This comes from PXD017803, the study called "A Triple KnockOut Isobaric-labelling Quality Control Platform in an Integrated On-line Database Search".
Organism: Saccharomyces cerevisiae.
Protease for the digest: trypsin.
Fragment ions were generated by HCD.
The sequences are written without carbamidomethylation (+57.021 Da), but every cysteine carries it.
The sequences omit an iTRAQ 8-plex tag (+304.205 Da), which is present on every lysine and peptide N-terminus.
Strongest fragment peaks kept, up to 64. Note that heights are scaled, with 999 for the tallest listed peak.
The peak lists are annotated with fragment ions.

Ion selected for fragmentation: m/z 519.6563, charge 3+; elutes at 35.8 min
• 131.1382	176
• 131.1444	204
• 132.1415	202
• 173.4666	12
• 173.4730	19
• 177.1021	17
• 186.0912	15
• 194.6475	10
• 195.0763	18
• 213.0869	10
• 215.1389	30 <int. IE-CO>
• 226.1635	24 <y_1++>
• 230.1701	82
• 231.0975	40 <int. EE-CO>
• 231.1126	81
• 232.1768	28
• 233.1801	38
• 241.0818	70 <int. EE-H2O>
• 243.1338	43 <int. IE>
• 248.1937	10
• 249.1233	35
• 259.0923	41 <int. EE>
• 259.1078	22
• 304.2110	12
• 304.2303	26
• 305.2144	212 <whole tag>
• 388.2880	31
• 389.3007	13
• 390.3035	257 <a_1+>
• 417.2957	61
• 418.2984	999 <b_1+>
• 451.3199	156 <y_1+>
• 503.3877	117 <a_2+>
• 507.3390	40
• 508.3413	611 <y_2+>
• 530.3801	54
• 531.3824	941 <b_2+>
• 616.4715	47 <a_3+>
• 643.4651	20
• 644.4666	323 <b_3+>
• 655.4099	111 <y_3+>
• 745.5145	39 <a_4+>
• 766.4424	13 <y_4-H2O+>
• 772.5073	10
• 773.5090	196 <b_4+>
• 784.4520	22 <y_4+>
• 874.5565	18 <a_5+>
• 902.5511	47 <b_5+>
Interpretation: LIIEEFGK
Probability correct: 99%
Formula: C59[13C]14H121N15[15N]2O19; Theoretical neutral mass: 1555.9435 Da; Bonds covered: 7 of 7; Source protein: [NU+] prion formation protein 1 (NEW1, Q08972); Order taken from the database: none